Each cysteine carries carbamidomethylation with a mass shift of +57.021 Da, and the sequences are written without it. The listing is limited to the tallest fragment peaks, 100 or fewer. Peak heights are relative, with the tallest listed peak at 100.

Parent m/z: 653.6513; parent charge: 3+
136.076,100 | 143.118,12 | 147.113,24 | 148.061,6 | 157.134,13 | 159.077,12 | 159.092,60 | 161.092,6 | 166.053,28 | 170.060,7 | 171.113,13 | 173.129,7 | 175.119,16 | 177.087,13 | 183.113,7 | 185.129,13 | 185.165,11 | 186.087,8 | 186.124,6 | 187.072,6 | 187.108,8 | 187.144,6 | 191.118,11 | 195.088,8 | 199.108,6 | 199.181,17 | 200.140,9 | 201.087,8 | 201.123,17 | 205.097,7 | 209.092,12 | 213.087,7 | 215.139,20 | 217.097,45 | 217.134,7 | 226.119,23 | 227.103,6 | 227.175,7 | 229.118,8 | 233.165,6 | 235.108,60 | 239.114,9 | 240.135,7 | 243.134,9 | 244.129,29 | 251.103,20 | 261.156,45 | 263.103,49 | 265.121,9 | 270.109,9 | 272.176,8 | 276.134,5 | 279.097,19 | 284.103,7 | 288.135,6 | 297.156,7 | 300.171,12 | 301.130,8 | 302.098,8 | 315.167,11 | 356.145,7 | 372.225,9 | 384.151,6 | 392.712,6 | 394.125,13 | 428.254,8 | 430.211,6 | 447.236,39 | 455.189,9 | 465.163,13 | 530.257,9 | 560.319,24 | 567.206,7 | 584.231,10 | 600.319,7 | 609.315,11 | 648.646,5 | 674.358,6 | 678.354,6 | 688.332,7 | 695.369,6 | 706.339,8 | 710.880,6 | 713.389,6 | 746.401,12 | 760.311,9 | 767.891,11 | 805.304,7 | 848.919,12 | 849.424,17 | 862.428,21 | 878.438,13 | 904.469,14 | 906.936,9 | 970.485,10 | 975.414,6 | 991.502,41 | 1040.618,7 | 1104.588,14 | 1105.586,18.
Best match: FDYDADKISGTWLWNK, probability 99%
Mods: none
Monoisotopic mass: 1957.9210 Da
Explained intensity: 44%
Bonds covered: 10 of 15
From protein: Amine oxidase (Cthe_2149, A3DHC3)
Protein positions: 160-175
Organism: Acetivibrio thermocellus
Residues the ladder does not order: F1-D2, Y3-A5, D6-K7, G10-T11
Peaks accounted for: 136.076 Imm-Y, 147.113 y1+, 159.092 Imm-W, 235.108 a2+, 244.129 y2-NH3+, 261.156 y2+, 263.103 b2+, 302.098 int. DAD, 315.167 int. ADK, 394.125 int. DYD, 428.254 int. ADKI, 430.211 y3-NH3+, 447.236 y3+, 465.163 int. DYDA, 560.319 y4+, 674.358 y11++, 746.401 y5+, 848.919 y14++, 849.424 y14++ M+1, 904.469 y7+, 991.502 y8+, 1104.588 y9+, 1105.586 y9+ M+1

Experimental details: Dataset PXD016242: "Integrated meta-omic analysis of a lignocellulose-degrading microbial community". Sample conditions: organism: SEM1b microbial consortium (Ruminiclostridium thermocellum, Coprothermobacter proteolyticus, Methanothermobacter thermautotrophicus and others); material: cells from culture; medium: spruce cellulose medium; time: 38 h. Proteins were subjected to digestion with trypsin. Note that the data were acquired on Q Exactive with HCD fragmentation.